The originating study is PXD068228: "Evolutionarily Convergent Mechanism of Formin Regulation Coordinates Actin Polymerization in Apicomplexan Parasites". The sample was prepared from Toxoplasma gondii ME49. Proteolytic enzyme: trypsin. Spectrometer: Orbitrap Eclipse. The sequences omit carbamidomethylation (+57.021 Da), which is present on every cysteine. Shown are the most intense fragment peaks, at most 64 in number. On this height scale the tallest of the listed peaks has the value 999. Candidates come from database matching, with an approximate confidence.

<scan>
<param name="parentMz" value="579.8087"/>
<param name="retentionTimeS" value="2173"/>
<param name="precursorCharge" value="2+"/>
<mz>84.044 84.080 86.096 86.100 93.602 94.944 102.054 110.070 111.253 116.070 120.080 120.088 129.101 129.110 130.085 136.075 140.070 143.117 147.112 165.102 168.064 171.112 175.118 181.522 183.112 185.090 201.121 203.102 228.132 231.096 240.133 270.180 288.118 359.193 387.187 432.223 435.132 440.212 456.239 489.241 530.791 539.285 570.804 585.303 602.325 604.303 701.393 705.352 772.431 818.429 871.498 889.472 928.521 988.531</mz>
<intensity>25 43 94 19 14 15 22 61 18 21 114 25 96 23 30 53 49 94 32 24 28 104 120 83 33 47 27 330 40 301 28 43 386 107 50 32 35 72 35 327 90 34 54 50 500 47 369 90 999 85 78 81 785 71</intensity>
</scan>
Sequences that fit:
- TEGVAVLGQER	99%
Calculated mass: 1157.6041 Da; Precursor error: -1.0 ppm; Intensity explained: 74%; Bonds covered: 8 of 10; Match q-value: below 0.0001; Source protein: Formin FRM1 (FRM1, S8F5G6); Residues the ladder does not order: T1-E2, Q9-E10
What each peak is: 175.118 is y1; 432.223 is y3; 489.241 is y4; 602.325 is y5; 701.393 is y6; 772.431 is y7; 871.498 is y8; 928.521 is y9; 231.096 is b2; 288.118 is b3; 387.187 is b4; 585.303 is y5-17; 440.212 is b5-18; 539.285 is b6-18; 203.102 is a2; 359.193 is a4; 570.804 is parent-18^2; 228.132 is internal-GVA; 84.044 is immonium E-18; 86.096 is immonium L/I; 102.054 is immonium E
Probably mixed in: AVVALTAETQR, charge 2, m/z 579.83; its peaks: 171.112 is b2; 270.180 is b3; 604.303 is y5; 705.352 is y6; 889.472 is y8